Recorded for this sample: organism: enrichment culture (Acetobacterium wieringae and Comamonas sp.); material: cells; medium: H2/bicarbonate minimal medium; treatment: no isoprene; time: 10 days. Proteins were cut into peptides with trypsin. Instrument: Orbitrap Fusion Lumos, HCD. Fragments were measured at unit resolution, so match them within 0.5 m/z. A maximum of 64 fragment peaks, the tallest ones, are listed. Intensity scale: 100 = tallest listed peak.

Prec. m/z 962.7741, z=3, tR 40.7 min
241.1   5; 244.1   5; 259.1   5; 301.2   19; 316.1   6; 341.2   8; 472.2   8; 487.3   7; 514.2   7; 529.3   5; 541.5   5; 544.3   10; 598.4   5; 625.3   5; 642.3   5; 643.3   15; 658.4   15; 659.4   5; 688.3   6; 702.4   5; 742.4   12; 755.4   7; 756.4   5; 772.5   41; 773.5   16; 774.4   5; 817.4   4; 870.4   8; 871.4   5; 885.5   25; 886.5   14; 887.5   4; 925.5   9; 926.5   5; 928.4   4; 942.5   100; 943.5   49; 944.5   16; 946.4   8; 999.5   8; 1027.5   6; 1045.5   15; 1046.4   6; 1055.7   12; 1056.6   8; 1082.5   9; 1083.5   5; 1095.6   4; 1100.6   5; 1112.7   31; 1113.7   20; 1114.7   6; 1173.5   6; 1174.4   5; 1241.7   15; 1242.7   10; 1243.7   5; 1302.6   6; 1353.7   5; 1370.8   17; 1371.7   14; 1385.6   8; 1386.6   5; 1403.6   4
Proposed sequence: GDMPASEEEVQETIEEGIGINNGWGPK
Probability correct: 0.99
PTMs: none
Molecular formula: C122H188N32O47S
Backbone bonds with an ion: 19 of 26
Measured neutral mass: 2885.300 Da
Peak identities:
301.2,y3
487.3,y4
544.3,y5
658.4,y6
772.5,y7
885.5,y8
942.5,y9
1055.7,y10
1112.7,y11
1241.7,y12
1370.8,y13
742.4,y14^2+
472.2,b5
688.3,b7
817.4,b8
946.4,b9
1045.5,b10
1173.5,b11
1302.6,b12
1403.6,b13
702.4,b13^2+
755.4,y7-NH3
925.5,y9-NH3
1095.6,y11-NH3
1353.7,y13-NH3
928.4,b9-H2O
1385.6,b13-H2O
659.4,y6 13C
773.5,y7 13C
886.5,y8 13C
926.5,y9-NH3 13C
943.5,y9 13C
1046.4,b10 13C
1056.6,y10 13C
1113.7,y11 13C
1174.4,b11 13C
1242.7,y12 13C
1371.7,y13 13C